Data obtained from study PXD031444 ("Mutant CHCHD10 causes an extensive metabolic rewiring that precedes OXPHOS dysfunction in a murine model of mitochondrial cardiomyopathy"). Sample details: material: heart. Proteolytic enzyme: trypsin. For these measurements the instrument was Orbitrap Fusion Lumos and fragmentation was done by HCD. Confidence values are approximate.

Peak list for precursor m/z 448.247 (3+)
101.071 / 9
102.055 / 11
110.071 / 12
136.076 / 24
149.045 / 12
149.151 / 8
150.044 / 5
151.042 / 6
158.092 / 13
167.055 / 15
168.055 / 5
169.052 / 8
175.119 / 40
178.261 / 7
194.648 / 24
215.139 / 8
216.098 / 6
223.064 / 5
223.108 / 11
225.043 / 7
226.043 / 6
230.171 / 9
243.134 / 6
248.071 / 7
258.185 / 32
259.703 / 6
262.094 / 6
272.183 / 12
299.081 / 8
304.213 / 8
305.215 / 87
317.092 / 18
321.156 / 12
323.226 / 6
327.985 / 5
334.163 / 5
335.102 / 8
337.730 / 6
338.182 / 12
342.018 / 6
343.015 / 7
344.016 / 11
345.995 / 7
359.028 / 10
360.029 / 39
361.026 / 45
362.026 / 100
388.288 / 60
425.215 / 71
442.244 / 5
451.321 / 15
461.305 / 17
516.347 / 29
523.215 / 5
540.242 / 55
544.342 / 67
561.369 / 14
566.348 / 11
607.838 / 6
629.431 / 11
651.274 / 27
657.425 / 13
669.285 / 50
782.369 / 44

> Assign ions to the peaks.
[(175.12, "y1+ +R"), (338.18, "y2+ +Y"), (425.22, "y3+ +S"), (540.24, "y4+ +D"), (669.29, "y5+ +E"), (782.37, "y6+ +L"), (607.84, "y7++ +K(tmtpro)"), (561.37, "b2+ +QK(tmtpro)"), (337.73, "b3++ +L"), (158.09, "y1-NH3+"), (321.16, "y2-NH3+"), (523.22, "y4-NH3+"), (651.27, "y5-H2O+"), (544.34, "b2-NH3+"), (272.18, "b2-H2O++"), (657.43, "b3-NH3+"), (101.07, "a1+"), (442.24, "p-H2O+++"), (102.06, "Imm-E"), (136.08, "Imm-Y"), (305.22, "whole tag")]

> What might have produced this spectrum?
QK(tmtpro)LEDSYR
Probability correct: 99%
Competing matches: n/a

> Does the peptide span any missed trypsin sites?
Yes; the enzyme missed 1, after K2.

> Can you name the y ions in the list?
y1, y2, y3, y4, y5, y6 and y7.

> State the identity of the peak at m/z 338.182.
That peak, m/z 338.182, is y2+: the last 2 residues (YR), charge 1+.